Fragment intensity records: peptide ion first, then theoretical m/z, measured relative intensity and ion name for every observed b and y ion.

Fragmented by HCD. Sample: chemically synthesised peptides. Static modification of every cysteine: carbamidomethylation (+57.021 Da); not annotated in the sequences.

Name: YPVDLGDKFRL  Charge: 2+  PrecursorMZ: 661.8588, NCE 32
580.33	999 = y10++
963.53	589 = y8
1062.59	470 = y9
735.41	430 = y6
848.50	290 = y7
261.12	240 = b2
563.37	180 = y4
475.22	110 = b4
482.27	110 = y8++
531.80	110 = y9++
1159.65	110 = y10
360.19	60 = b3
424.75	50 = y7++
435.27	50 = y3
678.39	40 = y5
588.30	30 = b5
596.31	30 = b10++
288.20	20 = y2
760.35	20 = b7

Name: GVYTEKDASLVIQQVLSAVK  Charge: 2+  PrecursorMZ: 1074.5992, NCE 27
1470.85	999 = y14
985.60	969 = y9
1084.67	820 = y10
1163.59	671 = b11
1284.79	671 = y12
404.25	552 = y4
872.52	552 = y8
793.37	537 = b7
1355.83	522 = y13
1197.76	492 = y11
1276.68	492 = b12
996.55	462 = y18++
1064.53	462 = b10
1598.95	388 = y15
799.98	358 = y15++
915.02	343 = y17++
517.33	298 = y5
816.44	298 = b15++
246.18	268 = y2
421.21	268 = b4
320.16	253 = b3
766.90	253 = b14++
951.44	239 = b9
638.84	224 = b12++
1532.80	224 = b14
147.11	194 = y1
550.25	194 = b5
616.40	194 = y6
317.22	179 = y3
952.01	179 = b18++
1001.55	179 = b19++
1744.95	179 = b16
1727.99	164 = y16
1404.74	149 = b13
1829.04	134 = y17

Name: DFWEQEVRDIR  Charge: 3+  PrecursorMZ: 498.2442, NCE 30
615.81	999 = y9++
288.20	809 = y2
522.78	400 = y8++
458.25	130 = y7++
175.12	60 = y1
263.10	60 = b2
329.70	60 = y5++
394.22	20 = y6++

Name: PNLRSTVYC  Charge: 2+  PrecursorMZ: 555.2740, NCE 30
179.05	999 = y1
768.44	789 = b7
342.11	639 = y2
931.50	539 = b8
669.37	150 = b6
1012.49	140 = y8
212.10	90 = b2
384.72	90 = b7++
898.45	90 = y7
335.19	60 = b6++
466.25	50 = b8++
481.29	30 = b4
785.36	30 = y6